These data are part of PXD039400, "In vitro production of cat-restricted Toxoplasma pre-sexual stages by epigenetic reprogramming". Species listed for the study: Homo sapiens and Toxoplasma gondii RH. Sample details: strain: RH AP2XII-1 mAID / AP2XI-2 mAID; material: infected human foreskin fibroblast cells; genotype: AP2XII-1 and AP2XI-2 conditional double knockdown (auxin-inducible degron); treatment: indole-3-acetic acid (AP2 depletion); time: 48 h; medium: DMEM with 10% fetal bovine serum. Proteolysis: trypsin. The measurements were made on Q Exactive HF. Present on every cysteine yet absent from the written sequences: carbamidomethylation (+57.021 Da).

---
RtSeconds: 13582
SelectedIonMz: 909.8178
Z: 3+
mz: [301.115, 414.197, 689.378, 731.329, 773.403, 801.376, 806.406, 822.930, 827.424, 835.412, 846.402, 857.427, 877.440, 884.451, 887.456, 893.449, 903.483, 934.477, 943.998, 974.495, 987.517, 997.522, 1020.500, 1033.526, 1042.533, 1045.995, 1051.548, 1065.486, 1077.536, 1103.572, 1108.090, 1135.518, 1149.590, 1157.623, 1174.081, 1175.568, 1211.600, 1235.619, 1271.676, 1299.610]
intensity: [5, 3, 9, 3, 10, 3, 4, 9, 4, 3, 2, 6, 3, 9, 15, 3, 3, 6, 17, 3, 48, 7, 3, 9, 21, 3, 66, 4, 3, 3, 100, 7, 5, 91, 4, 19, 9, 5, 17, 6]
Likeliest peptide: GQDIVIQSLEVTIRPPYEPSSVSGR (confidence 0.90)
PTMs: none | Elemental formula: C119H195N33O40 | Calculated monoisotopic mass: 2726.4239 Da | Precursor error: +2.8 ppm | Matched intensity: 78% | Bonds covered: 11 of 24 | Protein's organism: Toxoplasma gondii | Measured neutral mass: 2726.432 Da | Order taken from the database: G1-Q2, T12-R14, P15-R25
Peak annotations: 1175.568 is y11+; 773.403 is y14++ +TIR; 822.930 is y15++ +V; 887.456 is y16++ +E; 943.998 is y17++ +L; 987.517 is y18++ +S; 1051.548 is y19++ +Q; 1108.090 is y20++ +I; 1157.623 is y21++ +V; 1271.676 is y23++ +DI; 301.115 is b3+ +GQD; 414.197 is b4+ +I; 801.376 is y8-NH3+; 1042.533 is y19-H2O++; 1103.572 is b20-NH3++